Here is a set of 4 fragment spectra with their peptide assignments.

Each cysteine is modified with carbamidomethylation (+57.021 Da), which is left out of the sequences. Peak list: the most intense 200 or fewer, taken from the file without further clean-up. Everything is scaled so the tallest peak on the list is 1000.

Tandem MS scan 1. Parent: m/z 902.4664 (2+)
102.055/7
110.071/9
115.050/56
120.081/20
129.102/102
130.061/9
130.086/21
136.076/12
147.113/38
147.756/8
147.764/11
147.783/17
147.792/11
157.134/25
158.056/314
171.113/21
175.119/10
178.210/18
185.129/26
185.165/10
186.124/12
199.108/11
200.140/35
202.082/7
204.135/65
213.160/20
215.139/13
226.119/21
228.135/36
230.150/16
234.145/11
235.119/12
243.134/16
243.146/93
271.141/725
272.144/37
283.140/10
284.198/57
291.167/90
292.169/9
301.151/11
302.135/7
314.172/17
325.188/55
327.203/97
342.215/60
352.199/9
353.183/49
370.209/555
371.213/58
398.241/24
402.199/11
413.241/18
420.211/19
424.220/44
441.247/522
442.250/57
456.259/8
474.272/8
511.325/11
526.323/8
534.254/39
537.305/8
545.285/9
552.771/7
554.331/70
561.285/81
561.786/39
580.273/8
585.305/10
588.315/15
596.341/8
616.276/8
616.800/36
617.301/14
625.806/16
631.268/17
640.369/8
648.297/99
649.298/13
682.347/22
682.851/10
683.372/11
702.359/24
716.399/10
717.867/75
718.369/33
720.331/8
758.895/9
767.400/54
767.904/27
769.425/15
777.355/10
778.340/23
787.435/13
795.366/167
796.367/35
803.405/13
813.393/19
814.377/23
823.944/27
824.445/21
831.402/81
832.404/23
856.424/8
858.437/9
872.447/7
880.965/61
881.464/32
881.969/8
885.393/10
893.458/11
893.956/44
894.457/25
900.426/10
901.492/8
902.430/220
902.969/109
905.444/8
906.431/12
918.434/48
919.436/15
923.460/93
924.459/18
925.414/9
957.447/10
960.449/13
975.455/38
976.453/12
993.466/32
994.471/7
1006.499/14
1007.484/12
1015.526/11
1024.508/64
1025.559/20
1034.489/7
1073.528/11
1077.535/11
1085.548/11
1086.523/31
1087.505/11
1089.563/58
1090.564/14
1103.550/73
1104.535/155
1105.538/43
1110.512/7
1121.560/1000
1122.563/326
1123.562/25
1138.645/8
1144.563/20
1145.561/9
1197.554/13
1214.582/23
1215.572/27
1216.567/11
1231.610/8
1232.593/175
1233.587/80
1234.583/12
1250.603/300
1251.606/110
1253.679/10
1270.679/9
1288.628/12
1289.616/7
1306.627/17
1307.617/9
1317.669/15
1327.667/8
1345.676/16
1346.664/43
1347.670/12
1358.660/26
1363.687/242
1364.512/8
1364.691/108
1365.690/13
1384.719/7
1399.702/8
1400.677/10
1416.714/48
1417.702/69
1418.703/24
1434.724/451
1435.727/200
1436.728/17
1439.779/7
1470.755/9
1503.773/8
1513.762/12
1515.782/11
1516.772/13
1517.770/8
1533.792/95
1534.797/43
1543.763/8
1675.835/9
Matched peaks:
mz,ion
147.113,y1 +K
204.135,y2 +G
291.167,y3 +S
420.211,y4 +E
534.254,y5 +N
648.297,y6 +N
795.366,y7 +F
923.460,y8 +K
1024.508,y9 +T
1121.560,y10 +P
561.285,y10²⁺
1250.603,y11 +E
625.806,y11²⁺
1363.687,y12 +L
682.347,y12²⁺
1434.724,y13 +A
717.867,y13²⁺
1533.792,y14 +V
767.400,y14²⁺
823.944,y15²⁺ +L
1270.679,b11
1384.719,b12 +N
1513.762,b13 +E
129.102,y1-H2O
130.086,y1-NH3
186.124,y2-H2O
402.199,y4-H2O
631.268,y6-NH3
777.355,y7-H2O
778.340,y7-NH3
905.444,y8-H2O
906.431,y8-NH3
1006.499,y9-H2O
1007.484,y9-NH3
1103.550,y10-H2O
1104.535,y10-NH3
552.771,y10-NH3²⁺
1232.593,y11-H2O
616.800,y11-H2O²⁺
1345.676,y12-H2O
1346.664,y12-NH3
1416.714,y13-H2O
1417.702,y13-NH3
1515.782,y14-H2O
1516.772,y14-NH3
758.895,y14-NH3²⁺
243.134,a2
893.458,prec-H2O²⁺
893.956,prec-NH3²⁺
157.134,int(AL-CO)
171.113,int(VA)
185.129,int(AL)
185.165,int(LV-CO)
199.108,int(PT)
213.160,int(LV)
230.150,int(TK)
284.198,int(LVA)
314.172,int(ALE)
327.203,int(PTK)
413.241,int(VALE)
474.272,int(PTKF)
588.315,int(PTKFN)
702.359,int(PTKFNN)
102.055,immonium E
120.081,immonium F
292.169,y3 M+1
561.786,y10²⁺ M+1
617.301,y11-H2O²⁺ M+1
649.298,y6 M+1
682.851,y12²⁺ M+1
718.369,y13²⁺ M+1
767.904,y14²⁺ M+1
796.367,y7 M+1
824.445,y15²⁺ M+1
894.457,prec-NH3²⁺ M+1
924.459,y8 M+1
1105.538,y10-NH3 M+1
1122.563,y10 M+1
1123.562,y10 M+2
1233.587,y11-H2O M+1
1234.583,y11-H2O M+2
1251.606,y11 M+1
1347.670,y12-NH3 M+1
1364.691,y12 M+1
1365.690,y12 M+2
1418.703,y13-NH3 M+1
1435.727,y13 M+1
1436.728,y13 M+2
1517.770,y14-NH3 M+1
1534.797,y14 M+1
Candidate sequences:
1. [+42.0106]-N[+0.9840]LVALEPTKFNNESGK (very likely)
Error: +7.3 ppm
Share of listed intensity explained: 56%

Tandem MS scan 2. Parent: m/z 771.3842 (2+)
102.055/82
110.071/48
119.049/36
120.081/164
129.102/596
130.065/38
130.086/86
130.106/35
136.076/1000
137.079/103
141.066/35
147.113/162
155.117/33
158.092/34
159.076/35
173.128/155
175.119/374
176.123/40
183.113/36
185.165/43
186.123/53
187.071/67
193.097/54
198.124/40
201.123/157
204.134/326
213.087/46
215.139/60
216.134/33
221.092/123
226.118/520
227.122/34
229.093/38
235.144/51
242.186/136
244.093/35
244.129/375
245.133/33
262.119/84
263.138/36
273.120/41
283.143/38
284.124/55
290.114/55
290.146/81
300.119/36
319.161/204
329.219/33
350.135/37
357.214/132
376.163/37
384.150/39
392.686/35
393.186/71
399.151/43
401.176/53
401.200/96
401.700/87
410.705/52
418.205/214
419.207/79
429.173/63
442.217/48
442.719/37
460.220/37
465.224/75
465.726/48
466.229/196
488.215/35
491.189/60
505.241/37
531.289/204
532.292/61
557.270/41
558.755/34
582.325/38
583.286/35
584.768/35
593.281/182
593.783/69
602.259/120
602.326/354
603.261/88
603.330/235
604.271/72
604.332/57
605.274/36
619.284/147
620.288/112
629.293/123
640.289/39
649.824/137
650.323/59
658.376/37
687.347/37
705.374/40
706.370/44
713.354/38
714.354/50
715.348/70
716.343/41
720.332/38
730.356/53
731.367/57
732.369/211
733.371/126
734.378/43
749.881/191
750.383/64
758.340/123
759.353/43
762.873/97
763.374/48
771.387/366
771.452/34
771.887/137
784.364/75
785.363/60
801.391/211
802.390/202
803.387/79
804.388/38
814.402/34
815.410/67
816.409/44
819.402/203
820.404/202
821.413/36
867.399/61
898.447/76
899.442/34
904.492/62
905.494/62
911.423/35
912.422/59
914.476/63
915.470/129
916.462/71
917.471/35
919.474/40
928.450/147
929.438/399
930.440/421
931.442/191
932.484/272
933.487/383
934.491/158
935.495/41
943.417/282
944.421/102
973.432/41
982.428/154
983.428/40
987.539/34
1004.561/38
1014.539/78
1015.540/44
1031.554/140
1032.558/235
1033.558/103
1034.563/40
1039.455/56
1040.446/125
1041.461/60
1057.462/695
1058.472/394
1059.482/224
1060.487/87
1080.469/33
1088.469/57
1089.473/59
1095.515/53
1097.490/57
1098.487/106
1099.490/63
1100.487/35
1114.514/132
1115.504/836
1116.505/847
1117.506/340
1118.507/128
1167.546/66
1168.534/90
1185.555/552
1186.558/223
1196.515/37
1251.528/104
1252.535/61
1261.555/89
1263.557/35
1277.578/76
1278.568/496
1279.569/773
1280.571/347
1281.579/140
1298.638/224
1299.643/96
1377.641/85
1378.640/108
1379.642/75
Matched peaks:
mz,ion
147.113,y1 +K
204.134,y2 +G
319.161,y3 +D
466.229,y4 +F
629.293,y5 +Y
758.340,y6 +E
943.417,y8 +GQ
1057.462,y9 +N
1185.555,y10 +K
593.281,y10²⁺
1298.638,y11 +I
649.824,y11²⁺
706.370,y12²⁺ +I
129.102,y1-H2O
130.086,y1-NH3
186.123,y2-H2O
1039.455,y9-H2O
1167.546,y10-H2O
1168.534,y10-NH3
584.768,y10-NH3²⁺
1377.641,b12-NH3
102.055,a1
215.139,a2
429.173,int(NGQE)
120.081,immonium F
136.076,immonium Y
130.106,y1-H2O M+1
137.079,immonium Y M+1
593.783,y10²⁺ M+1
650.323,y11²⁺ M+1
759.353,y6 M+1
944.421,y8 M+1
1040.446,y9-H2O M+1
1041.461,y9-H2O M+2
1058.472,y9 M+1
1059.482,y9 M+2
1060.487,y9 M+3
1186.558,y10 M+1
1299.643,y11 M+1
1378.640,b12-NH3 M+1
1379.642,b12-NH3 M+2
Candidate sequences:
1. [+42.0106]-SIIKNGQEYFDGK at M+1 (very likely)
Share of listed intensity explained: 30%

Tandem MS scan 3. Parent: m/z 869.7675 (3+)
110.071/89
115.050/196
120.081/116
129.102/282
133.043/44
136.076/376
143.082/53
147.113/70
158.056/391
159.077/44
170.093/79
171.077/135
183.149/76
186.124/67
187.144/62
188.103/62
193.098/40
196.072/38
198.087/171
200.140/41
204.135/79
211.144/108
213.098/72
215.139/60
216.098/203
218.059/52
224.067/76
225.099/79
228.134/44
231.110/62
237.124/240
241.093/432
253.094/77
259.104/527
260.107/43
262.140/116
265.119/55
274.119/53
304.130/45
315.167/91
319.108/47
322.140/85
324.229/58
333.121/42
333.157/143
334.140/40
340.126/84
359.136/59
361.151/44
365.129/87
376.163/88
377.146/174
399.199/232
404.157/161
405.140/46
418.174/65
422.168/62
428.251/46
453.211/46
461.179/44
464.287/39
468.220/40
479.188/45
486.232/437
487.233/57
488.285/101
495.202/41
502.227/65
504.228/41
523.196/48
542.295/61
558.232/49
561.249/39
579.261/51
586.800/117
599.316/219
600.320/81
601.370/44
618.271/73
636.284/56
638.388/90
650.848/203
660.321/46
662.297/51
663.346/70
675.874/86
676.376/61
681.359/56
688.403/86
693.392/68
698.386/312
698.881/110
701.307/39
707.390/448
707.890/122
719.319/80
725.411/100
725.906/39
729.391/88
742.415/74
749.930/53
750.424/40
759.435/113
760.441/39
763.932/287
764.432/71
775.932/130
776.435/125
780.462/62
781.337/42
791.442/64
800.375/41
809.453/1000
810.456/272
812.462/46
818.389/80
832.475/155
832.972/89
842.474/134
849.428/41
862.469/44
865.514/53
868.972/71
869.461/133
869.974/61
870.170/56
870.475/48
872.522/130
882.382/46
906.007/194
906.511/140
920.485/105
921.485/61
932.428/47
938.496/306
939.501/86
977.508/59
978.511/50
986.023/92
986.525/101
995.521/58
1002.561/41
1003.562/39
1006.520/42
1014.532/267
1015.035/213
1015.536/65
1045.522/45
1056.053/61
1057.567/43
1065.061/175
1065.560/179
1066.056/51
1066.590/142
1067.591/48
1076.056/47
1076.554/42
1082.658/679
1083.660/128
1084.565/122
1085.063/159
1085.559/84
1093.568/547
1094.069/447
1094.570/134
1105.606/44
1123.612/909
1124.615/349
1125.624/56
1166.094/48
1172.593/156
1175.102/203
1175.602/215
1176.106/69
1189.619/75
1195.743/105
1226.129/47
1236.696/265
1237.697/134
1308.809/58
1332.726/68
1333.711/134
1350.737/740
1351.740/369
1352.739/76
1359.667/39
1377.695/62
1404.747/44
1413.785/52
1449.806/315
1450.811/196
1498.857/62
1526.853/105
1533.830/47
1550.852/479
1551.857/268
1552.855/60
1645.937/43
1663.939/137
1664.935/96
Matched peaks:
mz,ion
147.113,y1 +K
262.140,y2 +D
399.199,y3 +H
486.232,y4 +S
599.316,y5 +I
809.453,y7 +PI
938.496,y8 +E
1066.590,y9 +K
1123.612,y10 +G
1236.696,y11 +I
1350.737,y12 +N
675.874,y12²⁺
1449.806,y13 +V
725.411,y13²⁺
1550.852,y14 +T
775.932,y14²⁺
1663.939,y15 +L
832.475,y15²⁺
906.007,y16²⁺ +F
986.023,y17²⁺ +C
1014.532,y18²⁺ +G
1065.061,y19²⁺ +T
1093.568,y20²⁺ +G
729.391,y20³⁺
1175.102,y21²⁺ +Y
129.102,y1-H2O
468.220,y4-H2O
791.442,y7-H2O
920.485,y8-H2O
1105.606,y10-H2O
1332.726,y12-H2O
1333.711,y12-NH3
1533.830,y14-NH3
1645.937,y15-H2O
977.508,y17-NH3²⁺
1056.053,y19-H2O²⁺
1084.565,y20-H2O²⁺
1166.094,y21-H2O²⁺
159.077,int(GT)
183.149,int(PI-CO)
186.124,int(GK)
187.144,int(LT-CO)
198.087,int(GTG-H2O)
200.140,int(NI-CO)
211.144,int(PI)
215.139,int(LT)
216.098,int(GTG)
218.059,int(GC)
225.099,int(SH)
228.134,int(NI)
237.124,int(TY-CO)
253.094,int(HD)
265.119,int(TY)
304.130,int(TYG-H2O)
315.167,int(TVN)
319.108,int(TGC)
322.140,int(TYG)
324.229,int(PII)
340.126,int(SHD)
365.129,int(GCF)
428.251,int(LTVN)
453.211,int(ISHD)
663.346,int(PIISHD)
110.071,immonium H
120.081,immonium F
133.043,immonium C(cam)
136.076,immonium Y
487.233,y4 M+1
600.320,y5 M+1
676.376,y12²⁺ M+1
725.906,y13²⁺ M+1
776.435,y14²⁺ M+1
810.456,y7 M+1
832.972,y15²⁺ M+1
906.511,y16²⁺ M+1
921.485,y8-H2O M+1
939.501,y8 M+1
986.525,y17²⁺ M+1
1015.035,y18²⁺ M+1
1015.536,y18²⁺ M+2
1065.560,y19²⁺ M+1
1066.056,y19²⁺ M+2
1067.591,y9 M+1
1085.063,y20-H2O²⁺ M+1
1085.559,y20-H2O²⁺ M+2
1094.069,y20²⁺ M+1
1094.570,y20²⁺ M+2
1124.615,y10 M+1
1125.624,y10 M+2
1175.602,y21²⁺ M+1
1176.106,y21²⁺ M+2
1237.697,y11 M+1
1351.740,y12 M+1
1352.739,y12 M+2
1450.811,y13 M+1
1551.857,y14 M+1
1552.855,y14 M+2
1664.935,y15 M+1
Candidate sequences:
1. [+42.0106]-N[+0.9840]TYGTGCFLTVNIGKEPIISHDK (very likely)
2. [+42.0106]-NTYGTGCFLTVNIGKEPIISHDK at M+1 (long shot)
A deamidated peptide is hard to tell from a heavier isotope of the unmodified one.
Error: +4.6 ppm
Share of listed intensity explained: 62%

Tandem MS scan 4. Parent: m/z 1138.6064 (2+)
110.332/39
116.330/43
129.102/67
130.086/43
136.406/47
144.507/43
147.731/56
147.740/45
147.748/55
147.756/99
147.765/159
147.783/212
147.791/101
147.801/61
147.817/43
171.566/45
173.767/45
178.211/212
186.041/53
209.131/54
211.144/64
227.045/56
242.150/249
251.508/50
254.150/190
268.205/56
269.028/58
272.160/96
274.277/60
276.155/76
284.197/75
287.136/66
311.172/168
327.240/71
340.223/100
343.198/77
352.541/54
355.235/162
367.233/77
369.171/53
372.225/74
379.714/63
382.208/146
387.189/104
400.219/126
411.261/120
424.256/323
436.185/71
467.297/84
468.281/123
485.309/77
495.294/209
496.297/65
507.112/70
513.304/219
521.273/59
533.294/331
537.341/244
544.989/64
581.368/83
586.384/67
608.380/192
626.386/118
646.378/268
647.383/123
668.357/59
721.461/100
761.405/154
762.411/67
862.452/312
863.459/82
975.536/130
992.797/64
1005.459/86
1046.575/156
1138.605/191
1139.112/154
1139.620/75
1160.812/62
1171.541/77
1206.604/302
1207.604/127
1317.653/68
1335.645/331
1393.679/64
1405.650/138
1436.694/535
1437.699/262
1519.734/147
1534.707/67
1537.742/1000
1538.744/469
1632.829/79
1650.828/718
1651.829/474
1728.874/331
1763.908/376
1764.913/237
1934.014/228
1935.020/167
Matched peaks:
mz,ion
276.155,y2 +EK
533.294,y4 +KE
646.378,y5 +I
761.405,y6 +D
862.452,y7 +T
975.536,y8 +I
1046.575,y9 +A
1206.604,y10 +C
1335.645,y11 +E
1436.694,y12 +T
1537.742,y13 +T
1650.828,y14 +L
1763.908,y15 +L
1934.014,y17 +GL
272.160,b3 +ASI
343.198,b4 +A
400.219,b5 +G
513.304,b6 +L
626.386,b7 +L
129.102,y1-H2O
130.086,y1-NH3
387.189,y3-H2O
1519.734,y13-H2O
1632.829,y14-H2O
254.150,b3-H2O
382.208,b5-H2O
495.294,b6-H2O
608.380,b7-H2O
721.461,b8-H2O
372.225,a5
485.309,a6
1138.605,prec²⁺
242.150,int(IAG)
284.197,int(GLL)
355.235,int(IAGL)
496.297,b6-H2O M+1
647.383,y5 M+1
762.411,y6 M+1
863.459,y7 M+1
1139.112,prec²⁺ M+1
1139.620,prec²⁺ M+2
1207.604,y10 M+1
1437.699,y12 M+1
1538.744,y13 M+1
1651.829,y14 M+1
1764.913,y15 M+1
1935.020,y17 M+1
Candidate sequences:
1. ASIAGLLLTTECAITDIKEEK (near certain)
Error: +0.1 ppm
Share of listed intensity explained: 68%

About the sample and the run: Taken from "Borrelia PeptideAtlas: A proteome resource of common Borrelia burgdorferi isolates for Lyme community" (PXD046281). Sampled organism(s): Borreliella burgdorferi.